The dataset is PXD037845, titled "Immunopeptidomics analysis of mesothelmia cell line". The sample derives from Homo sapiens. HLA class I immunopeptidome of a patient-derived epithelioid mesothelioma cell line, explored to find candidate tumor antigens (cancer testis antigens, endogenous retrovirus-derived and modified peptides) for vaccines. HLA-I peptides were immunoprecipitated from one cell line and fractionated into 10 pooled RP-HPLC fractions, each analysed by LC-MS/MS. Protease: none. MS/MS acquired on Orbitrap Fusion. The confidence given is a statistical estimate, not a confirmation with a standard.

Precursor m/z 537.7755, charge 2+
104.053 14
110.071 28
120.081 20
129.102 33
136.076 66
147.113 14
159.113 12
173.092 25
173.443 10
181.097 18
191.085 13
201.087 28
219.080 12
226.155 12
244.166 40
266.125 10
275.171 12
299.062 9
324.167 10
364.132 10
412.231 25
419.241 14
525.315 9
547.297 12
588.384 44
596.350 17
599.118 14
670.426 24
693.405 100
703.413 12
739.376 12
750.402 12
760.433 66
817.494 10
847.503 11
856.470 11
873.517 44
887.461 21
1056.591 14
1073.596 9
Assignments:
693.405  y6
136.076  Y immonium
129.102  y1-H2O
110.071  H immonium
412.231  y3
596.350  y5
104.053  M immonium
419.241  PALH internal
147.113  y1
191.085  a2
219.080  b2
275.171  y2
547.297  PALHQ internal
856.470  y7
364.132  b3-H2O
525.315  y4
Interpretation: MSYPALHQK (0.99)
Chemical formula: C48H75N13O13S
Precursor mass error: +3.4 ppm
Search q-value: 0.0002
Organism: Homo sapiens
Another precursor seems to contribute: AELGDARKTL [z=2] - b2 201.087, y5 588.384, y6 703.413, y7 760.433, y8 873.517